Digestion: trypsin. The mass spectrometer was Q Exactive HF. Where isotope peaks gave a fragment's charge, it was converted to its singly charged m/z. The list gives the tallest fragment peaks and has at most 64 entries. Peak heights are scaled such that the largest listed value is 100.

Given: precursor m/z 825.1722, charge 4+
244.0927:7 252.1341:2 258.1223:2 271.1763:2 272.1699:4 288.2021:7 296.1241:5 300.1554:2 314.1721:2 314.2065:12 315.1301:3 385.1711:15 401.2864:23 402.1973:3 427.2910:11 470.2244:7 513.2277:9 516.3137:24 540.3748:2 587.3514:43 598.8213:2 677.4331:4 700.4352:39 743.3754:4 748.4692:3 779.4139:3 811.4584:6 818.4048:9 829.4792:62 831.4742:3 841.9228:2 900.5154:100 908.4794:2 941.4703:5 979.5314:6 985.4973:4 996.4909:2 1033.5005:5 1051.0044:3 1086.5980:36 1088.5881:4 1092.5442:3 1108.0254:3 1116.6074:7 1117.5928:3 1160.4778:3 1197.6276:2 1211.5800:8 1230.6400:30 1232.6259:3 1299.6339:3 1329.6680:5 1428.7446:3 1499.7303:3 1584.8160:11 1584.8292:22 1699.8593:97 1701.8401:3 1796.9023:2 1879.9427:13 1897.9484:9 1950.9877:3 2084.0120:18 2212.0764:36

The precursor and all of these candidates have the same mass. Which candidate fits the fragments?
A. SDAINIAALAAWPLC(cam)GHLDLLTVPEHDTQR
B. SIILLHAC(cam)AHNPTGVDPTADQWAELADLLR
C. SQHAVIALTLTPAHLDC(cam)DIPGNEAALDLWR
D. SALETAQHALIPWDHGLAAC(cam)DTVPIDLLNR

Result: B, SIILLHAC(cam)AHNPTGVDPTADQWAELADLLR.

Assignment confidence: 99%
Identified fragments: int DQ = 244.0927 | int WA = 258.1223 | y2-17 = 271.1763 | y2 = 288.2021 | int LAD = 300.1554 | int AEL = 314.1721 | b3 = 314.2065 | int ADQ = 315.1301 | int DPTA = 385.1711 | y3 = 401.2864 | b4 = 427.2910 | int PTGVD = 470.2244 | int PTADQ = 513.2277 | y4 = 516.3137 | b5 = 540.3748 | y5 = 587.3514 | y10-18^2 = 598.8213 | b6 = 677.4331 | y6 = 700.4352 | b14^2 = 743.3754 | b7 = 748.4692 | y7-18 = 811.4584 | y7 = 829.4792 | b16-17^2 = 841.9228 | y8 = 900.5154 | b9 = 979.5314 | b20-18^2 = 1033.5005 | y9 = 1086.5980 | b10 = 1116.6074 | y10-17 = 1197.6276 | b11 = 1230.6400 | b24^2 = 1299.6339 | y11 = 1329.6680 | b13 = 1428.7446 | b15 = 1584.8292 | b16 = 1699.8593 | b17 = 1796.9023 | b18-18 = 1879.9427 | b18 = 1897.9484 | b19-18 = 1950.9877 | b20 = 2084.0120 | b21 = 2212.0764